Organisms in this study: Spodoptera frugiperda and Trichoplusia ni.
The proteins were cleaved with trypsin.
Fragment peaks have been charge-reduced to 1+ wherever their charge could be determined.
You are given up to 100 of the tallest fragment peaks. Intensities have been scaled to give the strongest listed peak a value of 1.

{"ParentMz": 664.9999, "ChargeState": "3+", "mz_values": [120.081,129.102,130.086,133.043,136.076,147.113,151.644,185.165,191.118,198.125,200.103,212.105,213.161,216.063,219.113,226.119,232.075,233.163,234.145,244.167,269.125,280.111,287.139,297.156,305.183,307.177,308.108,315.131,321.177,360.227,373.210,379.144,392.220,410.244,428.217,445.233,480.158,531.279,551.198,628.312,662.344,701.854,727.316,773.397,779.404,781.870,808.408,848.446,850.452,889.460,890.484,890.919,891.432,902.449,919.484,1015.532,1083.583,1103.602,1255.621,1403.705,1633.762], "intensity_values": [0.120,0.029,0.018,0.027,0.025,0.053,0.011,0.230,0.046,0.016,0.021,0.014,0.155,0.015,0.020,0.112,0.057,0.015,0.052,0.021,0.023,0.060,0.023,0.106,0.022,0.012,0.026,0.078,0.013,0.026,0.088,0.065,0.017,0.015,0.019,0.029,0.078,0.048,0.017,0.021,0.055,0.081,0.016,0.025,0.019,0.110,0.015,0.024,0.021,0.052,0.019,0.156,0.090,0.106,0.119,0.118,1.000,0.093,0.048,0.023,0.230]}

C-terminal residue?
K, that is, lysine.

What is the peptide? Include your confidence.
  VLFAC[+57.0215]FGDPGERLPEASK, firm, 99%

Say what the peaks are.
y1 147.113, y2 234.145, y3 305.183, y5 531.279, y10 1083.583, y12 1255.621, y12++ 628.312, y13++ 701.854, y14++ 781.870, y15 1633.762, y16++ 890.919, b2 213.161, b3 360.227, y1-H2O 129.102, y1-NH3 130.086, y7-NH3++ 392.220, a2 185.165, internal FA-CO 191.118, internal FA 219.113, internal AC[+57.0215] 232.075, internal C[+57.0215]F-CO 280.111, internal C[+57.0215]F 308.108, internal FAC[+57.0215] 379.144, internal C[+57.0215]FGD 480.158, Imm-F 120.081, Imm-C(cam) 133.043

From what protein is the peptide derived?
Adenosine 3'-phospho 5'-phosphosulfate transporter 1 (LOC113499723, A0A7E5W6H1, Trichoplusia ni), residues 80 to 97.